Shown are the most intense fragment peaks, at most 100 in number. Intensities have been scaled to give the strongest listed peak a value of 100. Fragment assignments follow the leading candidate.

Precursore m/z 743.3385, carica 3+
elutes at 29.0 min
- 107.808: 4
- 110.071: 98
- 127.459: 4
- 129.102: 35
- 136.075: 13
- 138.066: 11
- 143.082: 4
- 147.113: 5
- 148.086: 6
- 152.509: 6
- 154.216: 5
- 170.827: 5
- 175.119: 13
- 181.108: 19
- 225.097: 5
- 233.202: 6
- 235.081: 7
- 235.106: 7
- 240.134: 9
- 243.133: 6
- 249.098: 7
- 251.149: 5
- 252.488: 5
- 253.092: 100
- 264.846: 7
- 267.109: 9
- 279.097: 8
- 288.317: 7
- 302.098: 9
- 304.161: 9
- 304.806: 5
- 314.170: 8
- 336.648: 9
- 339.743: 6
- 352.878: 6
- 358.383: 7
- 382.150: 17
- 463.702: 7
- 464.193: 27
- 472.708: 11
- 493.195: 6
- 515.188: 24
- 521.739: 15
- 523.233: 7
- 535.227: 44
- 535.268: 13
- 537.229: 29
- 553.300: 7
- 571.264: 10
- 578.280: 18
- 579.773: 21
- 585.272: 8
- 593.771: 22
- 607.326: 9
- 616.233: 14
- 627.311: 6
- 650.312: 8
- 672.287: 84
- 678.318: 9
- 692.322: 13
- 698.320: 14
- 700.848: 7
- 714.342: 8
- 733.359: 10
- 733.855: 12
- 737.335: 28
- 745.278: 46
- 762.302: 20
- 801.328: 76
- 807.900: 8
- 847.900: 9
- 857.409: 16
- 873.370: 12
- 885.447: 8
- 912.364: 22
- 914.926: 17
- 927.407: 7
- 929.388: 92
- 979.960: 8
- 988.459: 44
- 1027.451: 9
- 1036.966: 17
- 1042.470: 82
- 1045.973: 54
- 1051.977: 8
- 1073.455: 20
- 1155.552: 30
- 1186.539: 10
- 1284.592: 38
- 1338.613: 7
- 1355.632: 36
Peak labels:
ion	m/z
y1 +R	175.12
y2 +E	304.16
y3 +C[Carbamidomethyl]	464.19
y4 +A	535.23
y5 +H	672.29
y5++	336.65
y6 +E	801.33
y7 +Q	929.39
y8 +L	1042.47
y8++	521.74
y9 +L	1155.55
y9++	578.28
y10 +E	1284.59
y11 +A	1355.63
y11++	678.32
y14++ +TEK	857.41
y15++ +D	914.93
y16++ +F	988.46
y17++ +D	1045.97
b2 +HD	253.09
b4 +FD	515.19
b5 +T	616.23
b6 +E	745.28
b7 +K	873.37
b8++ +A	472.71
b9 +E	1073.46
b9++	537.23
b10 +L	1186.54
b10++	593.77
b11++ +L	650.31
b12++ +Q	714.34
b17++	1027.45
y7-NH3	912.36
y11-NH3	1338.61
y12-H2O++	733.36
y12-NH3++	733.86
y17-H2O++	1036.97
b2-H2O	235.08
b3-H2O	382.15
b8-H2O++	463.70
a2	225.10
p-H2O+++	737.34
int EL	243.13
int EH-H2O	249.10
int EH	267.11
int AEL	314.17
int FDTE	493.20
H immonium	110.07
Ranking:
#1 HDFDTEKAELLQEHAC[Carbamidomethyl]ER 99%
Molecular formula: C93H142N28O34S
Precursor neutral mass: 2226.994 Da
Order not fixed by the main ion series: none

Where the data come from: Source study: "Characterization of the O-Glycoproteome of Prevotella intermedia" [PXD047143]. The sample was taken from Prevotella intermedia ATCC 25611 = DSM 20706. Experimental condition: strain: ATCC 25611. Cleavage enzyme: trypsin. These spectra were measured on Orbitrap Fusion Lumos.